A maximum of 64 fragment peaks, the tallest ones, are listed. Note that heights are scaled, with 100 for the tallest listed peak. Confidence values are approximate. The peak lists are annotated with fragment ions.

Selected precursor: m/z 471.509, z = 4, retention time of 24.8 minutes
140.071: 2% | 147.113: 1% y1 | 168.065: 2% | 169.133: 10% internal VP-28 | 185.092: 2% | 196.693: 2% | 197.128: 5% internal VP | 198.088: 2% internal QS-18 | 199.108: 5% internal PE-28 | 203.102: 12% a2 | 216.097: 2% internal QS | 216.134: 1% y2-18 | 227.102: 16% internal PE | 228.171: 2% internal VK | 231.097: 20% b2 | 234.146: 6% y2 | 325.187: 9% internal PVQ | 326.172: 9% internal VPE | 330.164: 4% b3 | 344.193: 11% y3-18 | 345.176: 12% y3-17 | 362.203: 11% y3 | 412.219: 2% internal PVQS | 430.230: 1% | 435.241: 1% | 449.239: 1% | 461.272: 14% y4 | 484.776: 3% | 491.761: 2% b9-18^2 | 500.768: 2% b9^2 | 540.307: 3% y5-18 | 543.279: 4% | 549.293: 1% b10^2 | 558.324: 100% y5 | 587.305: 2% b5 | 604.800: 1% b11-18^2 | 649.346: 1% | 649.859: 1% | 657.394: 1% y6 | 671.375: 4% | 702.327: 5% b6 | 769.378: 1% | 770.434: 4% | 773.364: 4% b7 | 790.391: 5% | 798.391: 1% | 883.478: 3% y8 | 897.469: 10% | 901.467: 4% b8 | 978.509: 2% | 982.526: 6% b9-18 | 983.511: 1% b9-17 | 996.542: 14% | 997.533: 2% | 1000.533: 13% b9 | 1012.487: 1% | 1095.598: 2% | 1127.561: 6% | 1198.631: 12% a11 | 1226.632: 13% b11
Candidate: TEVKEDAKVPEVPVQSK - 0.99
PTMs: none
Elemental formula: C82H139N21O29
Intensity explained: 82%
Bonds covered: 14 of 16
Protein: Uncharacterized protein (SMACR_03978, A0A8S9A0S3)
Position in protein: 333-349
Organism: Sordaria macrospora
Order taken from the database: T1-E2, K4-E5

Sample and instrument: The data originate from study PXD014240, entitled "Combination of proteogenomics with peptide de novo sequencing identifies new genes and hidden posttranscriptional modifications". Taxon: Sordaria macrospora. Conditions of this sample: strain: R19027 (wild type); genotype: wild type; genome: PRJNA391581; material: mycelium; time: 7 days; medium: BMM liquid medium; method: trypsin digestion, pH 8. Proteolysis: trypsin.